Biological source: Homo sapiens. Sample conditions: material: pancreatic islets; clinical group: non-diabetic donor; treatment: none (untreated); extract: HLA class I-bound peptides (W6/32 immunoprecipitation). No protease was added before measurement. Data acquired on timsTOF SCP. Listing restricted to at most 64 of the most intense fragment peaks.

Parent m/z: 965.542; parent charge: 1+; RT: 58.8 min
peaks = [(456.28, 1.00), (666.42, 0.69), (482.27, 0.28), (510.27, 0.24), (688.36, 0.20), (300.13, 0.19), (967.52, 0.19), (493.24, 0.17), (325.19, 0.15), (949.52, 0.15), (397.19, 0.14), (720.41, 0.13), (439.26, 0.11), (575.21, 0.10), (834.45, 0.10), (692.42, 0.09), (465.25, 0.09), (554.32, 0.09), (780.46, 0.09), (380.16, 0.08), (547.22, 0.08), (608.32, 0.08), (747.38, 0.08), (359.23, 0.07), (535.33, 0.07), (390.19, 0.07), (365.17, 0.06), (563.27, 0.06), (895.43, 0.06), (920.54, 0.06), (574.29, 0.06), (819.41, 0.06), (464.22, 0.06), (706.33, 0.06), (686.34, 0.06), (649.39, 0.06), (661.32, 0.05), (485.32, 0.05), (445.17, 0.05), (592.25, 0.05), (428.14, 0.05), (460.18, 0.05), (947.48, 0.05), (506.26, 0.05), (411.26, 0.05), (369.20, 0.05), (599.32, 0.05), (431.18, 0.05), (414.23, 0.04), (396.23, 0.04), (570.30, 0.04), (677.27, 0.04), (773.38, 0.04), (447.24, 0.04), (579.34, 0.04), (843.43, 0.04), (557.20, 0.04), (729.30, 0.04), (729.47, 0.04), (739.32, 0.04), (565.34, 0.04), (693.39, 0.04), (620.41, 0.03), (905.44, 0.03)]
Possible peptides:
1) GQNPLPLNL (confidence 99%)
Calculated mass: 964.5342 Da
Explained intensity: 57%
Protein's organism: Homo sapiens
Precursor neutral mass: 964.535 Da
Residues whose order the peaks leave open: G1-Q2
Assignments: 456.28: y4, 666.42: y6, 482.27: a5, 510.27: b5, 300.13: b3, 493.24: b5-NH3, 325.19: int(NPL), 397.19: b4, 720.41: b7, 439.26: y4-NH3, 834.45: b8, 692.42: a7, 780.46: y7, 380.16: b4-NH3, 359.23: y3, 535.33: int(PLPLN), 649.39: y6-NH3, 369.20: a4